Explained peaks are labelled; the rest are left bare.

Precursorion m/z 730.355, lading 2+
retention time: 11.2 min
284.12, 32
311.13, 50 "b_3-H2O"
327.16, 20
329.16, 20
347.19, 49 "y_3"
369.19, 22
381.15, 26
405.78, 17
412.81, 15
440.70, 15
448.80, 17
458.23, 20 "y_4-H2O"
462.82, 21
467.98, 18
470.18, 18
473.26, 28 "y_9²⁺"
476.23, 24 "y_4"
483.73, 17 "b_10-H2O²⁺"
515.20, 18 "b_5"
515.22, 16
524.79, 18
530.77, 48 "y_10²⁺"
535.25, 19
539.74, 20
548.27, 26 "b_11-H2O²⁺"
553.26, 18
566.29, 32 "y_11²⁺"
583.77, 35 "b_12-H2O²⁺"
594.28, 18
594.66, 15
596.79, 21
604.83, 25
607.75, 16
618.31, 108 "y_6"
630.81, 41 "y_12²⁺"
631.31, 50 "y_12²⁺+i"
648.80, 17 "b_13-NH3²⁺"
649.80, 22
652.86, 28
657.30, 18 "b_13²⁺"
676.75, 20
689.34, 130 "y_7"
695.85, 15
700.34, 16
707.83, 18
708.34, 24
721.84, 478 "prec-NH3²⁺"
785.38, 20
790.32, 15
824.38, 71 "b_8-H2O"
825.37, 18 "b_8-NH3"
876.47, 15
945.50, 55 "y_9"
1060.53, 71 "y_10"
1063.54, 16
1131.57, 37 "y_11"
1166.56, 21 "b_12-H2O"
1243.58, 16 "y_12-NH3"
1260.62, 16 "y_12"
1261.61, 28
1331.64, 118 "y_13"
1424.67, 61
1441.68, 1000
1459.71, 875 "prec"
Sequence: QAEADAK[Carbamidomethyl]AAAEAEK, 0.75; or something unlisted, 0.25

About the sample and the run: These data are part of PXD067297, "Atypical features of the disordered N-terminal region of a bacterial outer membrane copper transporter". The biological source of the sample is Caulobacter vibrioides NA1000. Experimental condition: strain: NA1000; medium: PYE. The proteins underwent trypsin digestion. The spectra were recorded on timsTOF Pro.